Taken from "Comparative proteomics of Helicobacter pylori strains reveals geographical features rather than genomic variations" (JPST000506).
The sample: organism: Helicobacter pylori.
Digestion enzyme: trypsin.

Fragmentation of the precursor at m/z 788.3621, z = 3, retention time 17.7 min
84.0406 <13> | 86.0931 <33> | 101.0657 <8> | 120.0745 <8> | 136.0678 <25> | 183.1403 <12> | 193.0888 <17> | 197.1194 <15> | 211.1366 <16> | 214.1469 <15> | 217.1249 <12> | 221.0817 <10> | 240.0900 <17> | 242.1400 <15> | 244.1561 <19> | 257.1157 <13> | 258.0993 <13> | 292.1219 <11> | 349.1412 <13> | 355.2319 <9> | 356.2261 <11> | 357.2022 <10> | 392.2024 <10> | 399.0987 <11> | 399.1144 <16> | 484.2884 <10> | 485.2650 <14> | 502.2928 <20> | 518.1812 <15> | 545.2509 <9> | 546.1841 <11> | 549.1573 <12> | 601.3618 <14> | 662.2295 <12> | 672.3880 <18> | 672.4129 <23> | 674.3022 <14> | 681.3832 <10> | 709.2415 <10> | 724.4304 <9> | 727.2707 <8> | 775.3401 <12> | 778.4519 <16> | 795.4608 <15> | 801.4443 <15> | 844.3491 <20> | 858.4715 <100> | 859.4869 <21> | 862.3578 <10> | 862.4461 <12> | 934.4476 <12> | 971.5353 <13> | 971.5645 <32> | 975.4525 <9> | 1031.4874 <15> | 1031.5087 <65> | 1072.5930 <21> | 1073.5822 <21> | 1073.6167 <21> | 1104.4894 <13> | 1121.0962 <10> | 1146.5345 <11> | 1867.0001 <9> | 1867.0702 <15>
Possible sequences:
#1 EDDGFYMSVGYQIGEAVQQVK, probability 90%
PTMs: none; Chemical formula: C104H155N25O36S; Theoretical neutral mass: 2362.0787 Da; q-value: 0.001; Measured neutral mass: 2362.064 Da
Marked peaks:
84.0406 <13> [unknown] | 86.0931 <33> [unknown] | 101.0657 <8> [unknown] | 120.0745 <8> [unknown] | 136.0678 <25> [unknown] | 183.1403 <12> [unknown] | 193.0888 <17> [unknown] | 197.1194 <15> [unknown] | 211.1366 <16> [unknown] | 214.1469 <15> [unknown] | 217.1249 <12> [unknown] | 221.0817 <10> [unknown] | 240.0900 <17> [unknown] | 242.1400 <15> [unknown] | 244.1561 <19> [unknown] | 257.1157 <13> [unknown] | 258.0993 <13> [unknown] | 292.1219 <11> [unknown] | 349.1412 <13> [unknown] | 355.2319 <9> [unknown] | 356.2261 <11> [unknown] | 357.2022 <10> [unknown] | 392.2024 <10> [unknown] | 399.0987 <11> [unknown] | 399.1144 <16> [b(4)-H2O] | 484.2884 <10> [y(4)-H2O] | 485.2650 <14> [y(4)-NH3] | 502.2928 <20> [y(4)] | 518.1812 <15> [unknown] | 545.2509 <9> [unknown] | 546.1841 <11> [b(5)-H2O] | 549.1573 <12> [unknown] | 601.3618 <14> [y(5)] | 662.2295 <12> [unknown] | 672.3880 <18> [unknown] | 672.4129 <23> [y(6)] | 674.3022 <14> [unknown] | 681.3832 <10> [unknown] | 709.2415 <10> [b(6)-H2O] | 724.4304 <9> [unknown] | 727.2707 <8> [b(6)] | 775.3401 <12> [unknown] | 778.4519 <16> [unknown] | 795.4608 <15> [unknown] | 801.4443 <15> [y(7)] | 844.3491 <20> [unknown] | 858.4715 <100> [y(8)] | 859.4869 <21> [unknown] | 862.3578 <10> [unknown] | 862.4461 <12> [unknown] | 934.4476 <12> [unknown] | 971.5353 <13> [unknown] | 971.5645 <32> [y(9)] | 975.4525 <9> [unknown] | 1031.4874 <15> [unknown] | 1031.5087 <65> [unknown] | 1072.5930 <21> [unknown] | 1073.5822 <21> [unknown] | 1073.6167 <21> [unknown] | 1104.4894 <13> [unknown] | 1121.0962 <10> [unknown] | 1146.5345 <11> [unknown] | 1867.0001 <9> [unknown] | 1867.0702 <15> [unknown]